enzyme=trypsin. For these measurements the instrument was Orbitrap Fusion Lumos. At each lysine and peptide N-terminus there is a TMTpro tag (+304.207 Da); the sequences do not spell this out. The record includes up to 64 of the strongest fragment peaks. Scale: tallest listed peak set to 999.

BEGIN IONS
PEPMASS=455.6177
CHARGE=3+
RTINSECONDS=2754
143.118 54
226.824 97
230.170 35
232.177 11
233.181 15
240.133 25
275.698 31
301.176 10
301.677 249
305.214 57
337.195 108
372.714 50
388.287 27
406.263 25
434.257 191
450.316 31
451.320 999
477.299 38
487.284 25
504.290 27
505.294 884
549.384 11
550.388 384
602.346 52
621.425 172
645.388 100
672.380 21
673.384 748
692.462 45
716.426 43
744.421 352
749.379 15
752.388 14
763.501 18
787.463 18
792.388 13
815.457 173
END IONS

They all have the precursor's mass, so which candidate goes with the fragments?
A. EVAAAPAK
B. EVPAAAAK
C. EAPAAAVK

Answer: C (EAPAAAVK). Ion types: b and y; matched: 2 for A, 2 for B and 12 for C.

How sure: 99%
Peak labels:
  240.133 internal APA
  275.698 y2++
  305.214 cleaved tag
  406.263 a1
  434.257 b1
  451.320 y1
  477.299 a2
  487.284 b2-H2O
  505.294 b2
  550.388 y2
  602.346 b3
  621.425 y3
  645.388 a4
  673.384 b4
  692.462 y4
  716.426 a5
  744.421 b5
  763.501 y5
  787.463 a6
  815.457 b6